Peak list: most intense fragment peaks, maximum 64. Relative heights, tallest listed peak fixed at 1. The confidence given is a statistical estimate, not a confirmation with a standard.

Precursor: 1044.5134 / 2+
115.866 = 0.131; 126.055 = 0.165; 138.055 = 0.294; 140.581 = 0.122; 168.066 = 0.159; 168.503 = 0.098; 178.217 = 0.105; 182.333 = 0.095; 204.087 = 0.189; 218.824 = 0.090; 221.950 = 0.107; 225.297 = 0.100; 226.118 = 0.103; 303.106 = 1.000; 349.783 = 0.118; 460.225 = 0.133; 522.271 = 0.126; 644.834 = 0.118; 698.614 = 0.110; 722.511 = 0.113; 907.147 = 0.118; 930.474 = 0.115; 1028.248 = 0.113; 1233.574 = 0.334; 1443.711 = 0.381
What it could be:
1) AM(ox)AGLGQPLPQEELDAM(diox)IR - unlikely, 35%
Peak assignments: 226.118 b3-CH4SO+ | 460.225 b5+ | 522.271 y4+ | 1233.574 y10+ | 1443.711 y12+

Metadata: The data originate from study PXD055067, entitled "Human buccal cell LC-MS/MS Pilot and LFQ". The specimen is from Homo sapiens. TRIzol protein extraction from buccal cells, buffer exchange to ammonium bicarbonate, ethyl acetate detergent removal, Lys-C/trypsin digestion; nanoLC C18 EasySpray 2 h gradient, Q Exactive HF-X top20 DDA, label-free quantification. Recorded for this sample: material: buccal epithelial cells; clinical group: schizophrenia. The protease here was trypsin. Mass spectrometer: Q Exactive HF-X. Fragmentation method: HCD.